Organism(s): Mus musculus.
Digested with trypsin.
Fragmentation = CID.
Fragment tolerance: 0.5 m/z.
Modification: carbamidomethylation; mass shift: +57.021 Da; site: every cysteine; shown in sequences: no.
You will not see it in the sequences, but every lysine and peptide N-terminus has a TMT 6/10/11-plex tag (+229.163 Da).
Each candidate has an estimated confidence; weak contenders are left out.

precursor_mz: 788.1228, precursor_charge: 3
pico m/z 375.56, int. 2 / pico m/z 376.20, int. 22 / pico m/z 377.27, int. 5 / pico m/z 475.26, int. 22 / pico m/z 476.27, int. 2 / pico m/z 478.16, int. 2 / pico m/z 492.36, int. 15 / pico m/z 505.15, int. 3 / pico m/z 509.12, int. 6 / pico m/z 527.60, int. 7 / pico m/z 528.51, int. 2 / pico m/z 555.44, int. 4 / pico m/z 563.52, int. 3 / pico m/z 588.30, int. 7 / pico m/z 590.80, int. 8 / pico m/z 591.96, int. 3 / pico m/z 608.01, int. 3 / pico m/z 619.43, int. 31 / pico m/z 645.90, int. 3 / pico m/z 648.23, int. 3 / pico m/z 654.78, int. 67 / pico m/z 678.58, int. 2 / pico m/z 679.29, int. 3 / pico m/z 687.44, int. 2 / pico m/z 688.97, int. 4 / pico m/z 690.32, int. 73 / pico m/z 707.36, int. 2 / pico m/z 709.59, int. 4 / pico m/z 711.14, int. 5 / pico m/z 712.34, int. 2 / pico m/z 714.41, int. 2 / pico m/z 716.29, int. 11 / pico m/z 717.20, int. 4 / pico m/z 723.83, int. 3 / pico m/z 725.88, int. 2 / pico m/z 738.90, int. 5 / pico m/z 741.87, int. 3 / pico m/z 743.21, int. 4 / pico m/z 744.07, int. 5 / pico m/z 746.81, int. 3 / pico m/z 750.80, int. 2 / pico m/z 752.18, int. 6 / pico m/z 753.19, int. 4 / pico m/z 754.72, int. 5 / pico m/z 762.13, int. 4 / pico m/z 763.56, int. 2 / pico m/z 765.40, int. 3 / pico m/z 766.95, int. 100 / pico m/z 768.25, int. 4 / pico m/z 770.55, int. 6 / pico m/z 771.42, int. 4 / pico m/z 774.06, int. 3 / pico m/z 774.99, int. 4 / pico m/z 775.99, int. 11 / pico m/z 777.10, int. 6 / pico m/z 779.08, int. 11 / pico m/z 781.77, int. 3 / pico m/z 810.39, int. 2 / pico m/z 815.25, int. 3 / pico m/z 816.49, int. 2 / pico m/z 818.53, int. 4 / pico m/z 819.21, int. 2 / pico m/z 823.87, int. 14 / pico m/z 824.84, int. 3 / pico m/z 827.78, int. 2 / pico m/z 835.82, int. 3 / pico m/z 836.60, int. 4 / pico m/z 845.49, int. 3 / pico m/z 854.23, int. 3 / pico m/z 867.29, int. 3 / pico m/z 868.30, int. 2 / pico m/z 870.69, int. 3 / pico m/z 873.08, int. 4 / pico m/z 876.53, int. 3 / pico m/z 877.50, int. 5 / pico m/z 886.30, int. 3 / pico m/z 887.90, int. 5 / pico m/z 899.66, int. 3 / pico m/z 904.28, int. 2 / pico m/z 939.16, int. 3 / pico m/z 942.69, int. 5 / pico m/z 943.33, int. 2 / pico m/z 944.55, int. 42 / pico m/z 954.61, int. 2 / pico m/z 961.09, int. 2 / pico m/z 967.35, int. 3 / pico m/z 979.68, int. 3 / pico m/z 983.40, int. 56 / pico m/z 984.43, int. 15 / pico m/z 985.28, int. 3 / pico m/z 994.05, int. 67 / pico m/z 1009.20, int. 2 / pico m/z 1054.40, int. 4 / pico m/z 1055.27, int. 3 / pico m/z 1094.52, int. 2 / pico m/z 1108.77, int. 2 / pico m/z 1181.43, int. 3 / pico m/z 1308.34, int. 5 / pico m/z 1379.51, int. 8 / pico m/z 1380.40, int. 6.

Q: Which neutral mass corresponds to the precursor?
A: 2361.347 Da, obtained as 3 × (m/z − 1.00728).

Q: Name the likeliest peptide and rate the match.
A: FQSQFLEAGAAPAVQLVK [99%]

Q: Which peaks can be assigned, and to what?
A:
- 690.32: b11^2
- 994.05: b17^2 or y17^2
- 654.78: b10^2
- 983.40: y7
- 944.55: b16^2
- 619.43: b9^2
- 475.26: y2
- 376.20: y1
- 492.36: y7^2
- 984.43: y7 M+1
- 823.87: b14^2
- 716.29: y4
- 1379.51: b11
- 590.80: b8^2
- 588.30: y3
- 1380.40: b11 M+1
- 717.20: y4 M+1
- 867.29: b5
- 505.15: b2
- 476.27: y2 M+1

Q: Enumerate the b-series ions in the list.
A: b2, b5, b8, b9, b10, b11, b14 and b16.

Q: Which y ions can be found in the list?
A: y1, y2, y3, y4 and y7.

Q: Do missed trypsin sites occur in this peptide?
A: None.

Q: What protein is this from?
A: RNA polymerase II-associated protein 1 (Rpap1, Q80TE0), residues 18 to 35.